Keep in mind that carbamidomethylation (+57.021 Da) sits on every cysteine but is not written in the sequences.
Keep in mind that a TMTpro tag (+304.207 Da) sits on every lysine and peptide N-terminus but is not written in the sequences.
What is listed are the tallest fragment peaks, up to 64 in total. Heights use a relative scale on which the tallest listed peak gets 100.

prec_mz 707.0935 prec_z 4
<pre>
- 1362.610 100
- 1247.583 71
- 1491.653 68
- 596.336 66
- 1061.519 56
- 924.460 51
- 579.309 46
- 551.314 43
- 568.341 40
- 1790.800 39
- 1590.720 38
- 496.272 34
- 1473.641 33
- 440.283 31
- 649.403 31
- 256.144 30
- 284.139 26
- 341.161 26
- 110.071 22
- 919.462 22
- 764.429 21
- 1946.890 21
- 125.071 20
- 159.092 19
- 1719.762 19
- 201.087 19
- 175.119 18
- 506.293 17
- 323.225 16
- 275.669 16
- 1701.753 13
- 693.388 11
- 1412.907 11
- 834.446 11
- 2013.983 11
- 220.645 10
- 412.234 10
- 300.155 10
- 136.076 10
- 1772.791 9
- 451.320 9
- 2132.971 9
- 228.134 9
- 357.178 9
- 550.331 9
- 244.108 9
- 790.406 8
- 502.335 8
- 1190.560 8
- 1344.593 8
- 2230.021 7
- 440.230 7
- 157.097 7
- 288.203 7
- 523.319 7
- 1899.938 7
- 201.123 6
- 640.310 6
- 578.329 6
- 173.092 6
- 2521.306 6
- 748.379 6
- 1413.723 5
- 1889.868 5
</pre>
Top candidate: QYPWGVAEVEN[Deamidated]GEHCDFTILR, 99%
Mods: deamidation on N11 | Formula: C120[13C]7H186N30[15N]2O39S | Calculated monoisotopic mass: 2824.3451 Da | Precursor mass error: -0.1 ppm | Share of listed intensity explained: 78% | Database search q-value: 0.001 | Residues whose order the peaks leave open: Q1-Y2, T18-I19
Assignments: imm H (110.071) | imm Y (136.076) | int. GV (157.097) | imm W (159.092) | int. AE-28 (173.092) | y1 (175.119) | int. AE (201.087) | int. GVA (228.134) | int. WG (244.108) | int. PW-28 (256.144) | int. PW (284.139) | y2 (288.203) | int. VAE (300.155) | int. PWG (341.161) | int. GVAE (357.178) | int. PWGV (440.230) | y4 (502.335) | a2 (568.341) | b2-18 (578.329) | b2-17 (579.309) | b2 (596.336) | int. PWGVAE (640.310) | y5 (649.403) | b3 (693.388) | y6 (764.429) | b5-17 (919.462) | y7 (924.460) | y8 (1061.519) | y9 (1190.560) | y10 (1247.583) | y11-18 (1344.593) | y11 (1362.610) | y12-18 (1473.641) | y12 (1491.653) | y13 (1590.720) | y14-18 (1701.753) | y14 (1719.762) | y15-18 (1772.791) | y15 (1790.800) | y16 (1889.868) | y17 (1946.890) | y18 (2132.971) | y19 (2230.021)

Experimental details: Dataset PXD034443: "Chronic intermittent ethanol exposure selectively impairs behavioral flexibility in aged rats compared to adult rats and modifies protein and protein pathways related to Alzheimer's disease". Species of origin: Rattus norvegicus. Conditions of this sample: material: hippocampus; time: young adult (8 weeks old at start); tmt mix: ethanol gavage and water gavage rats; fraction: 21. The protease here was trypsin. Spectra from Q Exactive HF.